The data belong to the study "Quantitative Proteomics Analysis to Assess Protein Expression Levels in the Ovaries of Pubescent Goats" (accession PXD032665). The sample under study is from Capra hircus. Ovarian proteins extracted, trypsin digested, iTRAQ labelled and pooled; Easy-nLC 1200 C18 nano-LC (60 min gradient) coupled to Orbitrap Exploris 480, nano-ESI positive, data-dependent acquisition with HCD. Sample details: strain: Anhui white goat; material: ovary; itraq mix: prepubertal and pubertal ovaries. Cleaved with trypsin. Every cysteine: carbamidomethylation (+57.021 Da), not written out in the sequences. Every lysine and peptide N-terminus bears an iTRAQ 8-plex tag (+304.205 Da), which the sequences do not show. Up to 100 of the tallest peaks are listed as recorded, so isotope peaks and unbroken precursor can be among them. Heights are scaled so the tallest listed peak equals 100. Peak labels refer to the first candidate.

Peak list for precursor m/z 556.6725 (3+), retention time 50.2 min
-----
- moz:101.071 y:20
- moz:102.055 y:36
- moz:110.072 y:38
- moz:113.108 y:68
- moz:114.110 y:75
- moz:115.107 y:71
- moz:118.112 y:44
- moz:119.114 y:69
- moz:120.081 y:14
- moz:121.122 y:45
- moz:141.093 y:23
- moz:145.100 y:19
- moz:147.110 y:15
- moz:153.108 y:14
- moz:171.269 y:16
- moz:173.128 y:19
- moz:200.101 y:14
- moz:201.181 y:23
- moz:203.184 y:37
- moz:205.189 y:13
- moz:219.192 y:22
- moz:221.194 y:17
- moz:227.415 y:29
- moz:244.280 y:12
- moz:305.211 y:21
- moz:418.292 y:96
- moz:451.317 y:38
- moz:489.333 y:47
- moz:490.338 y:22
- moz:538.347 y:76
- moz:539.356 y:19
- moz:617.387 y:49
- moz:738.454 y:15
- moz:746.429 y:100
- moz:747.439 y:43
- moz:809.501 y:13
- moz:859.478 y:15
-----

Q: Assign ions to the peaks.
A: imm Q = 101.071; imm E = 102.055; tag reporter = 113.108; tag reporter = 114.110; tag reporter = 115.107; tag reporter = 118.112; tag reporter = 119.114; tag reporter = 121.122; AQ internal = 200.101; intact tag = 305.211; b1 = 418.292; y1 = 451.317; b2 = 489.333; b2 isotope = 490.338; y2 = 538.347; b3 = 617.387; y4 = 738.454; b4 = 746.429; b4 isotope = 747.439; y5 = 809.501

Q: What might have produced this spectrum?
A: IAQEIASLSK - 99%

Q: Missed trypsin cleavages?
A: None present.

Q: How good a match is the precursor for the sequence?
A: The mass error is -7.3 ppm, as the calculated m/z is 556.6766.